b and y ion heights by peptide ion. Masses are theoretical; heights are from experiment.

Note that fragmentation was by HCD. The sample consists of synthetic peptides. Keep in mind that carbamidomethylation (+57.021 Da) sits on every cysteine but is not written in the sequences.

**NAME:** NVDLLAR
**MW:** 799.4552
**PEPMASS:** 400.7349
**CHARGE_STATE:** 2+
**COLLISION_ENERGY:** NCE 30
peak	Mass	Rel. Int.	Ion
1	175.1190	0.46	y1
2	214.1186	0.10	b2
3	246.1561	0.12	y2
4	329.1456	0.04	b3
5	359.2401	0.17	y3
6	472.3242	0.38	y4
7	587.3511	1.00	y5
8	686.4196	0.06	y6

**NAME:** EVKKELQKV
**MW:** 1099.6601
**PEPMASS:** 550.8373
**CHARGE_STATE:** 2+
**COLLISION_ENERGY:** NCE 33
peak	Mass	Rel. Int.	Ion
1	118.0863	0.27	y1
2	246.1812	0.59	y2
3	374.2398	0.14	y3
4	436.7818	0.23	y7²⁺
5	485.3082	0.81	b4
6	486.3160	1.00	y8²⁺
7	487.3239	0.16	y4
8	492.2979	0.76	b8²⁺
9	616.3665	0.15	y5
10	727.4349	0.16	b6
11	744.4614	0.38	y6
12	855.4935	0.28	b7
13	872.5564	0.30	y7

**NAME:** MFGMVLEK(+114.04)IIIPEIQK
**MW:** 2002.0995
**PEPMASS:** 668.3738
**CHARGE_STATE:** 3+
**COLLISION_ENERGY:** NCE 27
peak	Mass	Rel. Int.	Ion
1	147.1128	0.03	y1
2	275.1714	0.04	y2
3	279.1162	0.15	b2
4	307.6790	0.08	y5²⁺
5	336.1376	0.11	b3
6	388.2554	0.05	y3
7	467.1781	0.04	b4
8	525.7592	0.03	b8²⁺
9	566.2465	0.08	b5
10	582.3012	0.04	b9²⁺
11	598.3741	0.12	y9²⁺
12	614.3508	1.00	y5
13	638.8433	0.04	b10²⁺
14	662.8954	0.04	y10²⁺
15	679.3306	0.06	b6
16	719.4374	0.10	y11²⁺
17	727.4349	0.42	y6
18	768.9716	0.04	y12²⁺
19	808.3732	0.08	b7
20	834.4919	0.03	y13²⁺
21	840.5189	0.54	y7
22	863.0026	0.30	y14²⁺
23	936.5368	0.16	y15²⁺
24	953.6030	0.17	y8
25	1050.5111	0.09	b8
26	1163.5951	0.15	b9
27	1195.7408	0.06	y9
28	1276.6792	0.07	b10
29	1324.7834	0.04	y10
30	1437.8676	0.03	y11

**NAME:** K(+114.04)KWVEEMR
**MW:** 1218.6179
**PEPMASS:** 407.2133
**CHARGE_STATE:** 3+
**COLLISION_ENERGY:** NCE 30
peak	Mass	Rel. Int.	Ion
1	175.1190	0.20	y1
2	282.6259	0.01	y4²⁺
3	306.1594	0.44	y2
4	332.1602	0.02	y5²⁺
5	371.2401	0.06	b2
6	425.1998	0.01	y6²⁺
7	435.2020	0.56	y3
8	489.2473	0.12	y7²⁺
9	557.3195	0.07	b3
10	564.2446	1.00	y4
11	656.3879	0.02	b4
12	663.3130	0.29	y5
13	849.3923	0.47	y6
14	977.4873	0.09	y7

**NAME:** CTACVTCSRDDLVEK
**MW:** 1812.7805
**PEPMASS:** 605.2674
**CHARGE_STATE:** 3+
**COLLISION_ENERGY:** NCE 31
peak	Mass	Rel. Int.	Ion
1	147.1128	0.20	y1
2	262.0856	0.22	b2
3	276.1554	0.22	y2
4	333.1227	0.10	b3
5	375.2238	0.06	y3
6	488.3079	0.07	y4
7	493.1534	0.01	b4
8	561.2664	0.06	y9²⁺
9	592.2218	0.01	b5
10	603.3348	0.04	y5
11	611.7902	0.40	y10²⁺
12	661.3245	0.39	y11²⁺
13	663.7472	0.06	b11²⁺
14	718.3618	0.01	y6
15	720.2892	0.01	b12²⁺
16	741.3398	0.60	y12²⁺
17	776.8583	1.00	y13²⁺
18	827.3822	0.28	y14²⁺
19	834.3447	0.02	b14²⁺
20	1121.5255	0.03	y9
21	1222.5732	0.07	y10
22	1321.6416	0.02	y11

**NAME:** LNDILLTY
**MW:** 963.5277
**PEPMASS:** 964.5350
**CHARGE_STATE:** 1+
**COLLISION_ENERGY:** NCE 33
peak	Mass	Rel. Int.	Ion
1	182.0812	0.02	y1
2	228.1343	0.05	b2
3	283.1288	0.05	y2
4	343.1612	0.80	b3
5	456.2453	1.00	b4
6	569.3293	0.31	b5
7	682.4134	0.04	b6
8	783.4611	0.03	b7

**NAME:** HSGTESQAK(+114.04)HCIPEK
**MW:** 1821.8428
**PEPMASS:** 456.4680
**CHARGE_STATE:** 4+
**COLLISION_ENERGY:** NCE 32
peak	Mass	Rel. Int.	Ion
1	147.1128	0.26	y1
2	187.1077	0.01	y3²⁺
3	225.0982	0.28	b2
4	256.6086	0.02	b5²⁺
5	276.1554	0.09	y2
6	282.1197	0.13	b3
7	300.1246	0.04	b6²⁺
8	373.2082	1.00	y3
9	383.1674	0.45	b4
10	392.1945	0.09	y6²⁺
11	484.2213	0.06	b12³⁺
12	486.2922	0.08	y4
13	512.2100	0.48	b5
14	513.2635	0.08	y7²⁺
15	548.7820	0.31	y8²⁺
16	589.2709	0.05	b10²⁺
17	612.8113	0.07	y9²⁺
18	646.3229	0.18	y5
19	656.3273	0.20	y10²⁺
20	669.2862	0.04	b11²⁺
21	720.8486	0.02	y11²⁺
22	727.3005	0.04	b7
23	783.3818	0.21	y6
24	1025.5197	0.03	y7
25	1096.5568	0.03	y8

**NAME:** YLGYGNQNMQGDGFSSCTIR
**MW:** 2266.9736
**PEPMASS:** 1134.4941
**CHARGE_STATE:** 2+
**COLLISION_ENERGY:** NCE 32
peak	Mass	Rel. Int.	Ion
1	175.1190	0.18	y1
2	277.1547	0.06	b2
3	288.2030	0.08	y2
4	334.1761	0.29	b3
5	389.2507	0.05	y3
6	549.2814	0.07	y4
7	636.3134	0.25	y5
8	668.3038	0.05	b6
9	723.3454	0.45	y6
10	796.3624	0.08	b7
11	870.4138	0.06	y7
12	927.4353	0.50	y8
13	1041.4458	0.07	b9
14	1042.4623	0.26	y9
15	1099.4836	1.00	y10
16	1227.5422	0.56	y11
17	1358.5828	0.28	y12
18	1472.6257	0.18	y13
19	1600.6842	0.07	y14

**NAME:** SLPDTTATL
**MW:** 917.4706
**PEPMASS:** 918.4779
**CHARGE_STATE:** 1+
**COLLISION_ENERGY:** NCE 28
peak	Mass	Rel. Int.	Ion
1	201.1234	0.02	b2
2	233.1496	0.03	y2
3	304.1867	0.02	y3
4	405.2344	0.02	y4
5	413.2031	0.01	b4
6	506.2820	0.05	y5
7	514.2507	0.05	b5
8	615.2985	0.07	b6
9	686.3356	0.09	b7
10	718.3618	1.00	y7
11	787.3832	0.06	b8

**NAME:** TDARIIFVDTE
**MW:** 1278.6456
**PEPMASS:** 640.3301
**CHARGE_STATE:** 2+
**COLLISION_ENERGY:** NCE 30
peak	Mass	Rel. Int.	Ion
1	148.0604	0.70	y1
2	217.0819	0.53	b2
3	249.1081	0.86	y2
4	364.1351	0.15	y3
5	409.2320	0.09	b7²⁺
6	444.2201	0.11	b4
7	458.7662	0.06	b8²⁺
8	516.2797	0.06	b9²⁺
9	557.3042	0.15	b5
10	566.8035	0.08	b10²⁺
11	610.2719	0.07	y5
12	670.3882	0.73	b6
13	817.4567	0.90	b7
14	916.5251	1.00	b8
15	1031.5520	0.97	b9
16	1063.5782	0.03	y9
17	1132.5997	0.16	b10